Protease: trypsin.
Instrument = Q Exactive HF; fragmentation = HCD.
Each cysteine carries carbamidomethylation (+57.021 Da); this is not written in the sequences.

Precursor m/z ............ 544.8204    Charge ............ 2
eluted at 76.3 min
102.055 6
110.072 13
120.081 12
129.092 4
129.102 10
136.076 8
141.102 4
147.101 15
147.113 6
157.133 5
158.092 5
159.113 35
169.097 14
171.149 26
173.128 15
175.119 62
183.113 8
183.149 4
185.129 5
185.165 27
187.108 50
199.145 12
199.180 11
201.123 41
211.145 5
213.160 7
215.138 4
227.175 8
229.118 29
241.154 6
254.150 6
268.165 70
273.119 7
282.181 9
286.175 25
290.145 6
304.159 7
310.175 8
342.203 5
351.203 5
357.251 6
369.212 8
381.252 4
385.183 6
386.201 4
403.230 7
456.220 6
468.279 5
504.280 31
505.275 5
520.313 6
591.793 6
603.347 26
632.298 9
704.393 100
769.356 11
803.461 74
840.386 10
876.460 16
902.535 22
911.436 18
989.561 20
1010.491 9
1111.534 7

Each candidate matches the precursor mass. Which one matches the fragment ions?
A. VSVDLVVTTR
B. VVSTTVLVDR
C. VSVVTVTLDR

VSVVTVTLDR, candidate C. Matching b and y ions: 6 for A, 6 for B and 11 for C.

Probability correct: 0.99
Matched peaks: {"704.39": "y(6)", "803.46": "y(7)", "268.17": "b(3)-18", "175.12": "y(1)", "187.11": "b(2)", "201.12": "internal VT", "159.11": "a(2)", "504.28": "y(4)", "229.12": "internal LD", "603.35": "y(5)", "171.15": "internal VV-28", "286.18": "b(3)", "902.54": "y(8)", "989.56": "y(9)", "173.13": "internal VT-28", "169.10": "b(2)-18", "199.15": "internal VV", "183.11": "internal VT-18", "273.12": "y(2)-17", "403.23": "y(3)", "290.15": "y(2)", "468.28": "b(5)-18", "158.09": "y(1)-17", "215.14": "internal TL", "386.20": "y(3)-17"}